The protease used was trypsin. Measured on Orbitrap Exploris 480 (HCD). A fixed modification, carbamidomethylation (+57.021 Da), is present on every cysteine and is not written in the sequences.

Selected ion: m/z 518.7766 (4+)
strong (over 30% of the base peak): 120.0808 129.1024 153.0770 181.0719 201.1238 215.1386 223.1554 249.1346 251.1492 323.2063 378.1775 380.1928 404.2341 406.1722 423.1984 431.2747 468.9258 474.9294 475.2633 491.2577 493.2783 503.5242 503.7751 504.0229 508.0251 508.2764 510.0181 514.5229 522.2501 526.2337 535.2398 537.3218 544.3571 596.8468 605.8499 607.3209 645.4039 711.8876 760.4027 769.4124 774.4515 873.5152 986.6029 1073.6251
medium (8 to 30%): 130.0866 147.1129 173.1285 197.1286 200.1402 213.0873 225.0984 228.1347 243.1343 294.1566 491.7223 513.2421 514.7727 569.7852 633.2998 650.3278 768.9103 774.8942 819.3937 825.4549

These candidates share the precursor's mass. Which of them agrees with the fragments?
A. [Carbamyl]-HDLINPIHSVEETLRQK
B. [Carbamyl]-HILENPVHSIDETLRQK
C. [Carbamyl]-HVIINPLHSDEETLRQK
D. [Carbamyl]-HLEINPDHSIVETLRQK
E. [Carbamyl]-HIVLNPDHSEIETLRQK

Candidate D. In terms of matched b and y ions, the counts are 7 for A, 12 for B, 7 for C, 20 for D and 8 for E.

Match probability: 85%
Peak identities:
- y1-H2O, 129.1024
- y1-NH3, 130.0866
- y1, 147.1129
- a1, 153.0770
- int SI-CO, 173.1285
- b1, 181.0719
- int TL-H2O, 197.1286
- int IN-CO, 200.1402
- int SI, 201.1238
- int PD, 213.0873
- int TL, 215.1386
- int HS, 225.0984
- int IN, 228.1347
- int LE, 243.1343
- b2, 294.1566
- y5 2+, 323.2063
- y10 3+, 404.2341
- b3, 423.1984
- y3, 431.2747
- y12 3+, 474.9294
- y12 3+ isotope, 475.2633
- b8-NH3 2+, 491.7223
- prec-NH3 4+, 514.5229
- prec-NH3 4+ isotope, 514.7727
- b9-NH3 2+, 535.2398
- y9 2+, 537.3218
- y4, 544.3571
- y10-H2O 2+, 596.8468
- y10 2+, 605.8499
- b5-NH3, 633.2998
- y5, 645.4039
- b5, 650.3278
- y12 2+, 711.8876
- y13-NH3 2+, 760.4027
- y13 2+, 768.9103
- y13 2+ isotope, 769.4124
- y6, 774.4515
- y14 2+, 825.4549
- y7, 873.5152
- y8, 986.6029
- y9, 1073.6251